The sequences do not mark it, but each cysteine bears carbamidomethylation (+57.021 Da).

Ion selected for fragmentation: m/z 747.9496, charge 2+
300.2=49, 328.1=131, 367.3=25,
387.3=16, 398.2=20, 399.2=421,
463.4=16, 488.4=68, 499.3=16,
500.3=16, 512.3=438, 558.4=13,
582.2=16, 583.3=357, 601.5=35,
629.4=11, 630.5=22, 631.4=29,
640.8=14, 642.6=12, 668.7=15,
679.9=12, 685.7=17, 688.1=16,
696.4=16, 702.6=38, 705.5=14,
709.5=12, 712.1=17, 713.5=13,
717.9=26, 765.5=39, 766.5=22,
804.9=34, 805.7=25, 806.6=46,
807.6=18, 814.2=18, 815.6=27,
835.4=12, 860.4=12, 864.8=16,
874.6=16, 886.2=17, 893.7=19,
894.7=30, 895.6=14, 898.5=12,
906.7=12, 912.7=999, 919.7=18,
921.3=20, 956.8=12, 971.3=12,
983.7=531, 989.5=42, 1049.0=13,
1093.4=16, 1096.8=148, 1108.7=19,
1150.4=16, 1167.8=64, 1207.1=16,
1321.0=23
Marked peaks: 300.2 (a3); 328.1 (b3); 399.2 (b4); 488.4 (y4); 512.3 (b5); 583.3 (b6); 601.5 (y5); 702.6 (y6); 765.5 (a8); 815.6 (y7); 912.7 (y8); 983.7 (y9); 989.5 (b10-H2O); 1096.8 (y10); 1167.8 (y11); 1321.0 (b13)
Assignment: [Formyl]-ADIAIAPLTITLVR [0.90]
Elemental formula: C68H119N17O20
Calculated monoisotopic mass: 1493.8817 Da
Explained intensity: 80%
Protein's organism: Rattus norvegicus
Observed mass: 1493.885 Da

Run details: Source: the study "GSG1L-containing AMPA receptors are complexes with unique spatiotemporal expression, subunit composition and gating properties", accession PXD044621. Species sampled: Rattus norvegicus. Protease: trypsin. Instrument: LTQ Orbitrap Elite. Fragment tolerance: 0.5 m/z.